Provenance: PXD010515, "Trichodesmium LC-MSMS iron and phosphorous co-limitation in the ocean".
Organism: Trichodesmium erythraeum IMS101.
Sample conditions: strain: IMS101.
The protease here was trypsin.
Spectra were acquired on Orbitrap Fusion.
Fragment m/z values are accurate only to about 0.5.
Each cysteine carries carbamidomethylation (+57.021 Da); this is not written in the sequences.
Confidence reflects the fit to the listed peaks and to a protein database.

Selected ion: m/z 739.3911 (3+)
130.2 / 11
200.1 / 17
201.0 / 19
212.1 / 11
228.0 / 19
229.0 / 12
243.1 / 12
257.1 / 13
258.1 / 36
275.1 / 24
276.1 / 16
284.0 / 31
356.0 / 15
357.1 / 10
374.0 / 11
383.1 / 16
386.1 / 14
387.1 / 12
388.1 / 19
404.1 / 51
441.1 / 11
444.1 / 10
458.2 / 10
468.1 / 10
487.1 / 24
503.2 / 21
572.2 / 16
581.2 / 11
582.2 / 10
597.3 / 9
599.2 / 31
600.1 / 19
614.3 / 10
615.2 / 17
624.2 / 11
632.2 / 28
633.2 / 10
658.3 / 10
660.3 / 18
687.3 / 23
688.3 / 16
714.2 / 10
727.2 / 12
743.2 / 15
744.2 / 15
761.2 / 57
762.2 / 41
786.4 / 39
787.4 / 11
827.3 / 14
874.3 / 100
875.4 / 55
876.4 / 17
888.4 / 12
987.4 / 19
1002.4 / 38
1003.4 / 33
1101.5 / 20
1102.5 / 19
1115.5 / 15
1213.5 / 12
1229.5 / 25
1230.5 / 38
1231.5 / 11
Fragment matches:
y2	275.1
y3	388.1
y4	503.2
y5	632.2
y6	761.2
y7	874.3
y8	987.4
y9	1101.5
b3	404.1
b5	687.3
b6	786.4
b7²⁺	444.1
b8	1002.4
b9	1115.5
b10	1229.5
y2-H2O	257.1
y5-H2O	614.3
y6-H2O	743.2
y6-NH3	744.2
b3-H2O	386.1
b2-H2O or y2-NH3	258.1
y5-NH3 or b10²⁺	615.2
y5 M+1	633.2
b6 M+1	787.4
y7 M+1	875.4
Ranking:
1. KFQPWVTDINILEEDIQK (prob. 99%)
Modifications: none
Theoretical neutral mass: 2215.1525 Da
Neutral mass: 2215.151 Da